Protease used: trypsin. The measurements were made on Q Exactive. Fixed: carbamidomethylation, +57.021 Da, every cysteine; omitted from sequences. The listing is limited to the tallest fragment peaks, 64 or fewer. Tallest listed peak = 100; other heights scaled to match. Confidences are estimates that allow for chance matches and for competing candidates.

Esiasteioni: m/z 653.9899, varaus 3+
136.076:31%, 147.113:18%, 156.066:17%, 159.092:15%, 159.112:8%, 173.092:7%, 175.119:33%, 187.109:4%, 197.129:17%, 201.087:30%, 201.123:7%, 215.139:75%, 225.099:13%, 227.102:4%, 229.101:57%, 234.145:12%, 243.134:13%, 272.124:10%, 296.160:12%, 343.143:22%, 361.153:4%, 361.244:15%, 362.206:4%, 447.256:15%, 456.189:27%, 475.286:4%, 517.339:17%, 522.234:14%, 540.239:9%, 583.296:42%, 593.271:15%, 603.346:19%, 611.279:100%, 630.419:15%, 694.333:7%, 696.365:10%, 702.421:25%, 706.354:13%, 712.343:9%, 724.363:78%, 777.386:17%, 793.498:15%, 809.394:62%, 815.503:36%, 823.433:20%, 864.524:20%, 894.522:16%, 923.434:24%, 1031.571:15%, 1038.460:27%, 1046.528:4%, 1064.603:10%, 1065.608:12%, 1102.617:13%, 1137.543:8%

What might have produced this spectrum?
HSESVAIVVDNPEFFNR, probability 95%

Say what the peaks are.
| m/z | ion |
|---|---|
| 611.279 | b6 |
| 724.363 | b7 |
| 809.394 | y6 |
| 583.296 | y4 |
| 175.119 | y1 |
| 1038.460 | y8 |
| 923.434 | y7 |
| 823.433 | b8 |
| 593.271 | b6-H2O |
| 522.234 | b5-H2O |
| 706.354 | b7-H2O |
| 225.099 | b2 |
| 696.365 | a7 |
| 540.239 | b5 |
| 712.343 | y5 |
| 159.112 | SV-CO internal |
| 1137.543 | y9 |
| 694.333 | y5-H2O |
| 227.102 | PE internal |
| 187.109 | SV internal |

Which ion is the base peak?
m/z 611.279 is b6: the first 6 residues (HSESVA), charge 1+.